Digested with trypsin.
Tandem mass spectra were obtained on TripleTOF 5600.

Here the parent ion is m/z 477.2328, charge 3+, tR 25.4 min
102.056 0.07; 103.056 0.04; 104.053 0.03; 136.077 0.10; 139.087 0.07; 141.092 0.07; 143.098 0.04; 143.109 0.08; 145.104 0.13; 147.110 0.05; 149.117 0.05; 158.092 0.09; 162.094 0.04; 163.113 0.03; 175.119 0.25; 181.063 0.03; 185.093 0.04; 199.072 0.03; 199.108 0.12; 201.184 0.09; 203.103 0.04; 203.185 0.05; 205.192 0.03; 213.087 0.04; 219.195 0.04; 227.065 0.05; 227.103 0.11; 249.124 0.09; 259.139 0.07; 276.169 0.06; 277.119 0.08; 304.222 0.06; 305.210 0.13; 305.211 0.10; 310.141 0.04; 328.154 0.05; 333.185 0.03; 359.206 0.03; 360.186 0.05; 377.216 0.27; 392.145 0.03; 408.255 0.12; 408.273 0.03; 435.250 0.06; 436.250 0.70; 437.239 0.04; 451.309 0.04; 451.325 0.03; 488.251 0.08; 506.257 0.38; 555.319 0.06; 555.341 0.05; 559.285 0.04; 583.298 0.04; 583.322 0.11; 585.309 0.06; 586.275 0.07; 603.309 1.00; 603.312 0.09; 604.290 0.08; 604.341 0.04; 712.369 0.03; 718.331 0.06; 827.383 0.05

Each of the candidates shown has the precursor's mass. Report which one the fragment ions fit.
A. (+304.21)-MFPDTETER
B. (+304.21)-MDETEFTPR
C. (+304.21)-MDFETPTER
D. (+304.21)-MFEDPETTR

Which one? D, (+304.21)-MFEDPETTR. Matched b and y fragment ions: 3 for A, 2 for B, 4 for C and 10 for D.

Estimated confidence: 99%
Assigned peaks: 102.056 = imm(E) | 104.053 = imm(M) | 158.092 = y1-NH3 | 175.119 = y1 | 185.093 = internal DP-CO | 199.108 = internal PE-CO | 203.103 = internal TT | 213.087 = internal DP | 227.103 = internal PE | 249.124 = internal FE-CO | 259.139 = y2-NH3 | 276.169 = y2 | 277.119 = internal FE | 305.211 = cleaved tag | 359.206 = y3-H2O | 360.186 = y3-NH3 | 377.216 = y3 | 392.145 = internal FED | 408.255 = a1 | 436.250 = b1 | 488.251 = y4-H2O | 506.257 = y4 | 555.319 = a2 | 583.322 = b2 | 585.309 = y5-H2O | 586.275 = y5-NH3 | 603.309 = y5 | 712.369 = b3 | 718.331 = y6 | 827.383 = b4